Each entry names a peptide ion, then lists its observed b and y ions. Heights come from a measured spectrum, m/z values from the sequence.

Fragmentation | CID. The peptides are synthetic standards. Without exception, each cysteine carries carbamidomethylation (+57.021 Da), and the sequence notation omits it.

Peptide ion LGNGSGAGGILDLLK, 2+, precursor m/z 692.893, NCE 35
  260.197=6 [y2]
  285.156=3 [b3]
  342.177=5 [b4]
  373.281=12 [y3]
  386.252=1 [y7++]
  429.209=4 [b5]
  450.282=1 [y9++]
  486.231=1 [b6]
  488.308=25 [y4]
  522.308=12 [y11++]
  550.819=3 [y12++]
  557.268=4 [b7]
  601.392=27 [y5]
  607.841=17 [y13++]
  614.289=2 [b8]
  636.351=15 [y14++]
  671.311=3 [b9]
  714.476=8 [y6]
  771.497=26 [y7]
  784.395=4 [b10]
  828.519=100 [y8]
  897.479=7 [b11]
  899.556=28 [y9]
  956.578=72 [y10]
  1012.506=13 [b12]
  1043.609=25 [y11]
  1100.631=21 [y12]
  1125.590=6 [b13]
  1214.674=1 [y13]
  1238.674=9 [b14]
  1271.695=1 [y14]

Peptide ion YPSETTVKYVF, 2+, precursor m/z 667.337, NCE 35
  261.123=12 [b2]
  265.155=13 [y2]
  328.194=1 [y5++]
  348.155=5 [b3]
  378.718=1 [y6++]
  428.218=4 [y3]
  429.242=1 [y7++]
  453.732=5 [b8++]
  477.198=14 [b4]
  535.264=32 [b9++]
  537.279=1 [y9++]
  556.313=23 [y4]
  578.246=8 [b5]
  584.798=100 [b10++]
  585.806=49 [y10++]
  655.381=8 [y5]
  679.293=4 [b6]
  756.429=8 [y6]
  778.362=33 [b7]
  857.477=21 [y7]
  906.457=43 [b8]
  986.519=7 [y8]
  1069.520=27 [b9]
  1073.551=24 [y9]
  1168.589=24 [b10]
  1170.604=3 [y10]

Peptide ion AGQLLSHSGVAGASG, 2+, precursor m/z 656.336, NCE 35
  234.108=1 [y3]
  257.124=1 [b3]
  291.130=5 [y4]
  354.195=1 [b7++]
  362.167=12 [y5]
  370.208=2 [b4]
  415.194=1 [y10++]
  426.222=1 [b9++]
  461.235=2 [y6]
  475.756=1 [b10++]
  483.293=7 [b5]
  511.275=4 [b11++]
  528.278=1 [y12++]
  539.786=36 [b12++]
  570.325=3 [b6]
  575.304=100 [b13++]
  592.307=2 [y13++]
  605.289=9 [y8]
  618.820=73 [b14++]
  707.383=3 [b7]
  742.348=3 [y9]
  794.416=2 [b8]
  829.380=11 [y10]
  851.437=3 [b9]
  942.464=4 [y11]
  950.505=35 [b10]
  1021.543=32 [b11]
  1055.548=2 [y12]
  1078.564=7 [b12]
  1149.601=8 [b13]
  1183.607=1 [y13]
  1236.633=1 [b14]

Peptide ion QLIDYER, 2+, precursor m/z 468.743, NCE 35
  175.119=15 [y1]
  242.150=9 [b2]
  291.630=1 [y4++]
  304.162=34 [y2]
  348.172=46 [y5++]
  355.234=5 [b3]
  404.714=1 [y6++]
  467.225=1 [y3]
  582.252=100 [y4]
  633.324=1 [b5]
  695.336=35 [y5]
  762.367=1 [b6]
  808.420=1 [y6]

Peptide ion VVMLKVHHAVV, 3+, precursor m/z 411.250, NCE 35
  118.086=1 [y1]
  199.144=13 [b2]
  213.129=1 [y4++]
  217.155=2 [y2]
  286.185=1 [b5++]
  288.192=1 [y3]
  330.185=1 [b3]
  331.193=1 [y6++]
  395.240=1 [y7++]
  404.249=1 [b7++]
  425.251=1 [y4]
  443.269=1 [b4]
  451.782=7 [y8++]
  472.779=1 [b8++]
  508.297=8 [b9++]
  517.302=100 [y9++]
  557.831=44 [b10++]
  562.310=1 [y5]
  566.837=15 [y10++]
  661.378=1 [y6]
  670.432=1 [b6]
  789.473=1 [y7]
  807.491=1 [b7]
  902.557=1 [y8]
  944.550=1 [b8]
  1015.587=1 [b9]

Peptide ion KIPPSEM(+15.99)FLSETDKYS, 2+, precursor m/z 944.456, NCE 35
  269.113=1 [y2]
  339.239=1 [b3]
  397.208=4 [y3]
  436.292=1 [b4]
  512.235=1 [y4]
  523.324=1 [b5]
  530.281=1 [b9++]
  545.259=2 [y9++]
  613.283=2 [y5]
  638.318=2 [b11++]
  652.366=2 [b6]
  683.298=2 [y11++]
  688.842=1 [b12++]
  726.814=10 [y12++]
  742.325=3 [y6]
  746.355=3 [b13++]
  775.340=4 [y13++]
  799.402=4 [b7]
  810.403=7 [b14++]
  823.866=100 [y14++]
  829.357=8 [y7]
  880.408=15 [y15++]
  891.935=62 [b15++]
  1059.554=4 [b9]
  1089.510=2 [y9]
  1146.586=1 [b10]
  1236.545=2 [y10]
  1275.629=2 [b11]
  1365.588=1 [y11]
  1376.677=2 [b12]
  1452.620=1 [y12]
  1491.704=4 [b13]
  1549.673=2 [y13]
  1619.799=1 [b14]
  1646.725=5 [y14]
  1759.809=1 [y15]

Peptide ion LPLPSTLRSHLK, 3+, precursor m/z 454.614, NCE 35
  147.113=1 [y1]
  199.132=1 [y3++]
  211.144=15 [b2]
  242.648=1 [y4++]
  260.197=1 [y2]
  320.698=1 [y5++]
  324.228=6 [b3]
  377.240=1 [y6++]
  397.256=1 [y3]
  421.281=1 [b4]
  427.764=1 [y7++]
  439.777=1 [b8++]
  471.280=1 [y8++]
  484.288=1 [y4]
  508.313=2 [b5]
  519.806=80 [y9++]
  551.822=5 [b10++]
  576.348=44 [y10++]
  608.364=4 [b11++]
  624.875=100 [y11++]
  640.389=1 [y5]
  722.445=1 [b7]
  753.473=1 [y6]
  941.553=1 [y8]
  1038.605=1 [y9]

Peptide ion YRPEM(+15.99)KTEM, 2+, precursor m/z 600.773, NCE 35
  273.637=1 [b4++]
  279.101=5 [y2]
  320.172=60 [b2]
  328.143=1 [y5++]
  347.155=1 [b5++]
  380.149=10 [y3]
  411.202=6 [b6++]
  417.224=5 [b3]
  441.191=2 [y7++]
  461.726=34 [b7++]
  508.244=28 [y4]
  519.241=5 [y8++]
  526.247=100 [b8++]
  546.267=44 [b4]
  655.279=17 [y5]
  693.302=24 [b5]
  784.322=1 [y6]
  821.397=79 [b6]
  881.374=42 [y7]
  922.445=23 [b7]
  1051.488=2 [b8]

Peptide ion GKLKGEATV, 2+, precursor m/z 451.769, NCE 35
  186.124=33 [b2]
  214.155=1 [b4++]
  219.134=21 [y2]
  290.171=4 [y3]
  299.208=12 [b3]
  302.669=1 [y6++]
  307.187=1 [b6++]
  342.706=2 [b7++]
  359.211=11 [y7++]
  393.229=100 [b8++]
  419.214=2 [y4]
  423.258=4 [y8++]
  427.303=21 [b4]
  476.235=7 [y5]
  484.324=2 [b5]
  604.330=25 [y6]
  613.367=19 [b6]
  684.404=36 [b7]
  717.414=79 [y7]
  785.452=41 [b8]
  845.509=1 [y8]

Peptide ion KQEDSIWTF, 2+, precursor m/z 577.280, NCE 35
  166.086=8 [y1]
  251.119=1 [b4++]
  257.161=1 [b2]
  267.134=58 [y2]
  351.177=1 [b6++]
  386.203=4 [b3]
  444.217=6 [b7++]
  453.213=48 [y3]
  494.740=84 [b8++]
  501.230=7 [b4]
  566.297=4 [y4]
  588.262=5 [b5]
  653.329=3 [y5]
  701.346=73 [b6]
  768.356=3 [y6]
  887.426=100 [b7]
  897.399=3 [y7]
  988.473=60 [b8]
  1025.457=1 [y8]

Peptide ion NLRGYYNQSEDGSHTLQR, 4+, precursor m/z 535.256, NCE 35
  152.092=1 [y2++]
  175.119=1 [y1]
  192.621=1 [b3++]
  208.634=1 [y3++]
  221.132=1 [b4++]
  228.134=2 [b2]
  247.805=1 [y6+++]
  259.158=1 [y4++]
  302.664=1 [b5++]
  303.178=1 [y2]
  327.688=1 [y5++]
  348.169=1 [y9+++]
  371.204=3 [y6++]
  377.179=2 [y10+++]
  384.195=4 [b6++]
  384.235=4 [b3]
  399.714=9 [y7++]
  416.262=1 [y3]
  419.865=7 [y11+++]
  441.217=11 [b7++]
  441.257=11 [b4]
  457.228=11 [y8++]
  457.880=17 [y12+++]
  505.246=40 [b8++]
  517.309=5 [y4]
  521.749=27 [y9++]
  541.238=2 [b14+++]
  548.762=5 [b9++]
  565.265=100 [y10++]
  585.596=1 [y15+++]
  604.320=10 [b5]
  612.615=1 [b16+++]
  613.283=3 [b10++]
  629.295=22 [y11++]
  654.368=2 [y5]
  655.301=1 [b17+++]
  670.797=2 [b11++]
  675.324=2 [y17+++]
  686.316=11 [y12++]
  699.308=1 [b12++]
  741.400=1 [y6]
  742.824=1 [b13++]
  767.383=10 [b6]
  798.422=1 [y7]
  811.353=1 [b14++]
  849.379=1 [y14++]
  861.877=1 [b15++]
  877.890=1 [y15++]
  881.426=4 [b7]
  913.449=1 [y8]
  918.419=1 [b16++]
  955.941=1 [y16++]
  1009.485=1 [b8]
  1012.483=1 [y17++]
  1042.491=1 [y9]
  1096.517=1 [b9]
  1129.523=1 [y10]

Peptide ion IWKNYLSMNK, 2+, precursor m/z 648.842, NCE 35
  261.156=8 [y2]
  300.171=28 [b2]
  353.190=2 [b5++]
  378.191=1 [y6++]
  392.196=13 [y3]
  428.266=5 [b3]
  435.213=3 [y7++]
  453.248=4 [b7++]
  479.228=27 [y4]
  499.260=61 [y8++]
  542.309=21 [b4]
  575.789=12 [b9++]
  592.300=89 [y9++]
  592.312=89 [y5]
  705.372=11 [b5]
  755.376=21 [y6]
  818.456=18 [b6]
  869.419=89 [y7]
  905.488=8 [b7]
  997.514=100 [y8]
  1036.528=14 [b8]
  1150.571=12 [b9]
  1183.593=4 [y9]

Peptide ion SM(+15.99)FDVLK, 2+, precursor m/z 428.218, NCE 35
  147.113=6 [y1]
  235.075=21 [b2]
  237.650=1 [y4++]
  260.197=6 [y2]
  311.184=1 [y5++]
  359.265=6 [y3]
  382.143=3 [b3]
  384.702=11 [y6++]
  474.292=7 [y4]
  497.170=4 [b4]
  596.238=4 [b5]
  621.361=100 [y5]
  709.323=8 [b6]
  768.396=1 [y6]

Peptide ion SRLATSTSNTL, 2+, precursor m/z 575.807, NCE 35
  233.150=6 [y2]
  244.140=2 [b2]
  265.158=1 [b5++]
  347.193=2 [y3]
  357.224=2 [b3]
  359.198=1 [b7++]
  428.262=10 [b4]
  434.225=3 [y4]
  459.736=2 [b9++]
  510.259=100 [b10++]
  529.309=13 [b5]
  532.291=1 [y10++]
  535.272=7 [y5]
  616.341=8 [b6]
  622.304=6 [y6]
  717.389=13 [b7]
  723.352=8 [y7]
  794.389=2 [y8]
  804.421=8 [b8]
  907.473=3 [y9]
  918.464=14 [b9]
  1019.512=3 [b10]